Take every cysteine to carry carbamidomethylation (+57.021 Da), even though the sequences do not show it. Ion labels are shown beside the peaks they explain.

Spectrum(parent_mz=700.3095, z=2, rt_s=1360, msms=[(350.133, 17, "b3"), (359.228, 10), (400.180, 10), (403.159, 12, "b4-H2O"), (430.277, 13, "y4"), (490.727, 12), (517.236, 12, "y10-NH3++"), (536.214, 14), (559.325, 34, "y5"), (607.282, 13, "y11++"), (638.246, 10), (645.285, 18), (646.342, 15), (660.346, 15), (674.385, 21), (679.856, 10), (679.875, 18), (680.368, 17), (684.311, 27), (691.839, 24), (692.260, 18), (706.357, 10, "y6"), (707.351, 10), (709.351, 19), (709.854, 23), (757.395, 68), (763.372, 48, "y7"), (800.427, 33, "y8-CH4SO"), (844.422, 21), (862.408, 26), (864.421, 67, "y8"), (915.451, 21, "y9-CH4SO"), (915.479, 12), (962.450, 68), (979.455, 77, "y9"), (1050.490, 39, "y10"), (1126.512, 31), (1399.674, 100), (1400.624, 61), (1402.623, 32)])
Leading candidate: EGYADTGM[+15.9949]EAIAR
Match confidence: 99%
Could also be: none
Formula: C57H90N16O23S
Monoisotopic mass: 1398.6085 Da
Explained intensity: 36%
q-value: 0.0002
Source protein: TetR-family transcriptional regulator (CCNA_00967, A0A0H3C628)
Position in protein: 28-40
Order not fixed by the main ion series: E1-G2, A10-R13

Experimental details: The sample was sourced from Caulobacter vibrioides NA1000. Sample conditions: strain: NA1000; material: whole cells. Cleaved with trypsin. The data come from timsTOF Pro.